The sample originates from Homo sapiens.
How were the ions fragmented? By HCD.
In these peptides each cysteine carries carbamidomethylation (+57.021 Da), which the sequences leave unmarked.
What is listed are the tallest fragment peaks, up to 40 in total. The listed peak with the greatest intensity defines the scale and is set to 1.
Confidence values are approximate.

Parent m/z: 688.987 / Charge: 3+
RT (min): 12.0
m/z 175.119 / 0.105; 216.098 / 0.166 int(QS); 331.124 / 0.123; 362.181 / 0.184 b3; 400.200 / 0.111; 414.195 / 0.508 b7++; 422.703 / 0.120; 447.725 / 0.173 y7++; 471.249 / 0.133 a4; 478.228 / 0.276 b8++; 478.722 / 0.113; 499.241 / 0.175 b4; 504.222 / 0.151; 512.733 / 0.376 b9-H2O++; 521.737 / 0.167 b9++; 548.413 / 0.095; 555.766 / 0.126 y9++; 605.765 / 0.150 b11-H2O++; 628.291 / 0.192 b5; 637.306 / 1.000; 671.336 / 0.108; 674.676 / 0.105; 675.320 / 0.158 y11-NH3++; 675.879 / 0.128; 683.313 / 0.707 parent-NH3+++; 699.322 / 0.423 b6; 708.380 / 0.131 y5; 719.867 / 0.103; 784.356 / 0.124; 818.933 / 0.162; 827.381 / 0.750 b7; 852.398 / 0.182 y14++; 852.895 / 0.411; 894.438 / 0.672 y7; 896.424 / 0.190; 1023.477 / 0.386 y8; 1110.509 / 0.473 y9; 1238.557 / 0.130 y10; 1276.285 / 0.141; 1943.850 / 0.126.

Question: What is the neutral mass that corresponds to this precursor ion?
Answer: The m/z less the proton mass (1.00728), all multiplied by 3, is 2063.939 Da.

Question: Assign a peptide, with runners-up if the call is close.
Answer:
- (pyro)-QLHHEAQQSEGEQNYRK, very high, 99%

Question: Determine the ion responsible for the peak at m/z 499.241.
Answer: The peak at m/z 499.241 is b4: the first 4 residues (QLHH), charge 1+.

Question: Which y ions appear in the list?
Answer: y5, y7, y8, y9, y10 and y14.